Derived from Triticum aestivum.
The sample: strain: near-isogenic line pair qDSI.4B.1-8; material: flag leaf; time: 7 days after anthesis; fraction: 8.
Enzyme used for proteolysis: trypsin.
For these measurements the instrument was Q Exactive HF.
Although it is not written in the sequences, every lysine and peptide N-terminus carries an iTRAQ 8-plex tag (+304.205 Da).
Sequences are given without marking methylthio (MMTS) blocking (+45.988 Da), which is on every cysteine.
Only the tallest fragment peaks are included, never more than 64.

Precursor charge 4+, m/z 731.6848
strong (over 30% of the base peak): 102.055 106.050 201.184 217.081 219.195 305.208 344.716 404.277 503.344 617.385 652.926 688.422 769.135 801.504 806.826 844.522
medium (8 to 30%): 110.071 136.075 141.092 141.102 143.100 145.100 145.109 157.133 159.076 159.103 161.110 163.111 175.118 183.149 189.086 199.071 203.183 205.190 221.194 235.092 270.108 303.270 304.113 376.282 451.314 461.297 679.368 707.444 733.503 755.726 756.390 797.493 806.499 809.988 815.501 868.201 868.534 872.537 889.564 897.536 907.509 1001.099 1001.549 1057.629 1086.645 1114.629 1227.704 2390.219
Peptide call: VVNALAKPIDGKGEIIASES - 0.99
Modified residues: only the fixed ones | Elemental formula: C109[13C]21H223N32[15N]3O39 | Intensity explained: 53% | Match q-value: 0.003 | Observed mass: 2922.710 Da | Residues whose order the peaks leave open: P8-D10, G11-E14
Identified fragments: 102.06 imm. E; 106.05 y1; 159.08 int(AS); 217.08 y2-H2O; 235.09 y2; 304.11 y3-H2O; 305.21 tag ion; 376.28 a1; 404.28 b1; 503.34 b2; 617.39 b3; 652.93 b7 2+; 688.42 b4; 769.14 b14 3+; 801.50 b5; 806.50 b10-H2O 2+; 806.83 b15 3+; 815.50 b10 2+; 844.52 b16 3+; 868.20 b17 3+; 868.53 b17 3+ isotope; 872.54 b6